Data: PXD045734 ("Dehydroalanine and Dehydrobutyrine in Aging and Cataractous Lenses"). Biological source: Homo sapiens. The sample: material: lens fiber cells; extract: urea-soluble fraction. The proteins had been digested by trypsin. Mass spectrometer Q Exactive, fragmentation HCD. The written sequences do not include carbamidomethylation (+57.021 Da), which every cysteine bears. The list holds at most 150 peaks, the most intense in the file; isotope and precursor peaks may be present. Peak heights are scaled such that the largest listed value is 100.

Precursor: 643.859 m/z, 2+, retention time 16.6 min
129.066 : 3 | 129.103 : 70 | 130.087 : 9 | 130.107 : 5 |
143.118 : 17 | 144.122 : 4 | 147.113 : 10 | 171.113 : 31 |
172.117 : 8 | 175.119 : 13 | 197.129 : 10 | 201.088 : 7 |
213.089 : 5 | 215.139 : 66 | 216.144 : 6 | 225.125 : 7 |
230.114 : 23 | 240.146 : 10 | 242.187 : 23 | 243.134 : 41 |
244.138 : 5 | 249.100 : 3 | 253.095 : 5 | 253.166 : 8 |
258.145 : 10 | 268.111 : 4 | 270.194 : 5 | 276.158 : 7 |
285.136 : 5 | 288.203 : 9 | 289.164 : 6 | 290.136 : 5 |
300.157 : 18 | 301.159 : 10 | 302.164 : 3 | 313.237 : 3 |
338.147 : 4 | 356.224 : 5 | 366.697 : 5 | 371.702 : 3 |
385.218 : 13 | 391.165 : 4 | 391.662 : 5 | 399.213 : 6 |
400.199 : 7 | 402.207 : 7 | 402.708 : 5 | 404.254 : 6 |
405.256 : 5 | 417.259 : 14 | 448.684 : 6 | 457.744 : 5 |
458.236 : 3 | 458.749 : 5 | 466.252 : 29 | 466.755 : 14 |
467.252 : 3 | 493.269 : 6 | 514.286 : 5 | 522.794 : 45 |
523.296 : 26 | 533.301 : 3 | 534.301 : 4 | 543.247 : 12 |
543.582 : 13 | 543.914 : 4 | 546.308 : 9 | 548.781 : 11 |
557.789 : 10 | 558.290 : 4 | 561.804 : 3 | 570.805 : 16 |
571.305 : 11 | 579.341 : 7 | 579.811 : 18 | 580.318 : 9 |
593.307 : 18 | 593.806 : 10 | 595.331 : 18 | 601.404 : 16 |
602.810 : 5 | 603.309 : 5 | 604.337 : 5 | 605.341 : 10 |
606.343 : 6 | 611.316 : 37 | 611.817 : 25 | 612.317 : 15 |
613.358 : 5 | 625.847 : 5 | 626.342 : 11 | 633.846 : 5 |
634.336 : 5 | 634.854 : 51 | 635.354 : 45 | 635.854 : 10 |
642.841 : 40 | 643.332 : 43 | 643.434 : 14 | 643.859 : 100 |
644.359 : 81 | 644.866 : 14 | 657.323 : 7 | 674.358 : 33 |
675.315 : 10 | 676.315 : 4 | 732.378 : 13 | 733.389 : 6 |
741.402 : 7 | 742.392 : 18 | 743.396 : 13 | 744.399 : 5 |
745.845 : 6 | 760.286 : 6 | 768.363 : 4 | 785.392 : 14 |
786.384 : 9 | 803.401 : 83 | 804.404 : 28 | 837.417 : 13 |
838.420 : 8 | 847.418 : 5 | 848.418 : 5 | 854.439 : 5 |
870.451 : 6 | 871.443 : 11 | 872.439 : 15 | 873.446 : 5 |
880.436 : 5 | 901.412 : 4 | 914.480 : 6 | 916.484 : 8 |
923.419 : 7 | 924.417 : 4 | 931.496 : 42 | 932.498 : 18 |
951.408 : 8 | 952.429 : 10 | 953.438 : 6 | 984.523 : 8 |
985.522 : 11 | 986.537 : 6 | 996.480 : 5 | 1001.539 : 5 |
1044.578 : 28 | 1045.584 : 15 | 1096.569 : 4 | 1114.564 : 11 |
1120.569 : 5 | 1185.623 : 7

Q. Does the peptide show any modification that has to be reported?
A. No, none to report.

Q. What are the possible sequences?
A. EILKEQENRK, confident

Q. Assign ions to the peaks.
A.
| m/z | ion |
|---|---|
| 147.113 | y1 |
| 417.259 | y3 |
| 546.308 | y4 |
| 674.358 | y5 |
| 803.401 | y6 |
| 402.207 | y6++ |
| 931.496 | y7 |
| 466.252 | y7++ |
| 1044.578 | y8 |
| 522.794 | y8++ |
| 579.341 | y9++ |
| 243.134 | b2 |
| 356.224 | b3 |
| 613.358 | b5 |
| 741.402 | b6 |
| 870.451 | b7 |
| 570.805 | b9++ |
| 129.103 | y1-H2O |
| 130.087 | y1-NH3 |
| 657.323 | y5-NH3 |
| 785.392 | y6-H2O |
| 786.384 | y6-NH3 |
| 914.480 | y7-NH3 |
| 457.744 | y7-NH3++ |
| 514.286 | y8-NH3++ |
| 225.125 | b2-H2O |
| 561.804 | b9-H2O++ |
| 215.139 | a2 |
| 634.854 | precursor-H2O++ |
| 643.859 | precursor++ |
| 242.187 | LK internal |
| 258.145 | KE internal |
| 130.107 | y1-H2O iso1 |
| 216.144 | a2 iso1 |
| 244.138 | b2 iso1 |
| 402.708 | y6++ iso1 |
| 466.755 | y7++ iso1 |
| 467.252 | y7++ iso2 |
| 523.296 | y8++ iso1 |
| 571.305 | b9++ iso1 |
| 635.354 | precursor-H2O++ iso1 |
| 635.854 | precursor-H2O++ iso2 |
| 644.359 | precursor++ iso1 |
| 644.866 | precursor++ iso2 |
| 804.404 | y6 iso1 |
| 932.498 | y7 iso1 |
| 1045.584 | y8 iso1 |

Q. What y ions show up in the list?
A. y1, y3, y4, y5, y6, y7, y8 and y9.

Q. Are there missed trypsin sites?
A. Missed after K4 and R9; count 2.